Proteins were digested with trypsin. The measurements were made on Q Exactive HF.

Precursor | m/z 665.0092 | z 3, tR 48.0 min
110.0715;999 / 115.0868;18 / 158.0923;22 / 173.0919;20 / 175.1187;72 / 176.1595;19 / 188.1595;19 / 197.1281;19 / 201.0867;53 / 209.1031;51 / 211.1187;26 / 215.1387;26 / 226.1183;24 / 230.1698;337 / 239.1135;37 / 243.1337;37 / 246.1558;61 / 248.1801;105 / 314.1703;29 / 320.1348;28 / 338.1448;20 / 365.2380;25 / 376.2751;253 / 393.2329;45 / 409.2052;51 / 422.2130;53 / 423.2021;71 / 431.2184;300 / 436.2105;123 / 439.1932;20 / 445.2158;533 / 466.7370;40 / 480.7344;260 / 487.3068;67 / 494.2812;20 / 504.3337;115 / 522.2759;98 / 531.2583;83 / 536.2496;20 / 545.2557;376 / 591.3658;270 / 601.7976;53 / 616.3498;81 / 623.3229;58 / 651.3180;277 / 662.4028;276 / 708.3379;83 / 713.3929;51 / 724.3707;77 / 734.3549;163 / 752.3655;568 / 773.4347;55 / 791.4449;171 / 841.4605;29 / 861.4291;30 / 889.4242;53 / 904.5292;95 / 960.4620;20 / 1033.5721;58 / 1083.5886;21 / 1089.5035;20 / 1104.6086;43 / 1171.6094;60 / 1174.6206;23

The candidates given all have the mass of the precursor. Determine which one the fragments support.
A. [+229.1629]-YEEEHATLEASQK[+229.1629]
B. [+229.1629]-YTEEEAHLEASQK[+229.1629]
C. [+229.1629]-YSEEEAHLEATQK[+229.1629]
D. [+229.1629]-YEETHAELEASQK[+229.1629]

D
Counting the matched b and y ions gives 12 for A, 13 for B, 3 for C and 19 for D.

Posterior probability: 0.99
Annotated peaks:
- y1, 376.2751
- y2, 504.3337
- y3, 591.3658
- y4, 662.4028
- y5, 791.4449
- y6, 904.5292
- y7, 1033.5721
- y8, 1104.6086
- b1, 393.2329
- b2, 522.2759
- b3, 651.3180
- b4, 752.3655
- b5, 889.4242
- b5^2, 445.2158
- b6, 960.4620
- b6^2, 480.7344
- b7, 1089.5035
- b7^2, 545.2557
- b8^2, 601.7976
- y2-NH3, 487.3068
- y5-H2O, 773.4347
- b4-H2O, 734.3549
- b5-H2O^2, 436.2105
- b7-H2O^2, 536.2496
- a1, 365.2380
- a2, 494.2812
- a3, 623.3229
- a4, 724.3707
- a5, 861.4291
- internal AE-CO, 173.0919
- internal AE, 201.0867
- internal HA, 209.1031
- internal TH-CO, 211.1187
- internal EL-CO, 215.1387
- internal TH, 239.1135
- internal EL, 243.1337
- internal AEL, 314.1703
- internal HAE-H2O, 320.1348
- internal HAE, 338.1448
- internal ETHA, 439.1932
- Imm-H, 110.0715
- tag ion, 230.1698